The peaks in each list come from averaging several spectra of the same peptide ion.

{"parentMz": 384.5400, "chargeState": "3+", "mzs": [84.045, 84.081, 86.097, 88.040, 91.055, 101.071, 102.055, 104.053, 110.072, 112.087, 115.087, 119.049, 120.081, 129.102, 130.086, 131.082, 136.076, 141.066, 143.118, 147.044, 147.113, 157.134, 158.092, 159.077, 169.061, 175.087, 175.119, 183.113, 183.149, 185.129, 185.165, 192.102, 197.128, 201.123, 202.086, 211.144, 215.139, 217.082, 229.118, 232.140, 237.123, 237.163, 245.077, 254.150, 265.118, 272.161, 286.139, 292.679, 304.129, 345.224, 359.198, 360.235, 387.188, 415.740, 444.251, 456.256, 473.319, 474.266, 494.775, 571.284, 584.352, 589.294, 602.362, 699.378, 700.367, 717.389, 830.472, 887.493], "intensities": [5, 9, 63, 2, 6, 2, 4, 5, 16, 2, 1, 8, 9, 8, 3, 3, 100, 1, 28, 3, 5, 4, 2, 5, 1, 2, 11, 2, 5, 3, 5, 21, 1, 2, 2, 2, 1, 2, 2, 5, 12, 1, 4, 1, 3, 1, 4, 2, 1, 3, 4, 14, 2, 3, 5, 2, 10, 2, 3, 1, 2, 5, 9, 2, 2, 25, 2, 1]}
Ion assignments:
84.045 → immonium E-H2O
84.081 → immonium K-NH3
86.097 → immonium L/I
88.040 → immonium D
102.055 → immonium E
112.087 → immonium R-NH3
129.102 → y(1)-H2O
130.086 → y(1)-NH3
131.082 → int. TG-CO
136.076 → immonium Y
141.066 → int. TG-H2O
147.113 → y(1)
159.077 → int. TG
201.123 → int. ID-CO
217.082 → int. DE-CO
229.118 → int. ID
237.123 → a(2)
237.163 → y(4)^2
245.077 → int. DE
254.150 → int. TGI-H2O
265.118 → b(2)
272.161 → int. TGI
286.139 → int. GID
292.679 → y(5)-H2O^2
304.129 → b(3)-H2O
359.198 → y(6)^2
360.235 → y(3)
387.188 → int. TGID
415.740 → y(7)^2
444.251 → y(8)^2
456.256 → int. EIGR
473.319 → y(4)
494.775 → y(9)^2
584.352 → y(5)-H2O
602.362 → y(5)
699.378 → y(6)-H2O
700.367 → y(6)-NH3
717.389 → y(6)
830.472 → y(7)
887.493 → y(8)
ID: YTGIDEIGRK
Reliability: 99%
Molecular formula: C50H82N14O17; Theoretical neutral mass: 1150.5982 Da; Intensity explained: 68%; Backbone bonds with an ion: 8 of 9; Source protein: Inosine/xanthosine triphosphatase (yjjX, P39411); Protein's organism: Escherichia coli; Order not shown by the fragments: G8-R9

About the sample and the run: The sample analysed here came from Escherichia coli. Ion dissociation was performed by HCD.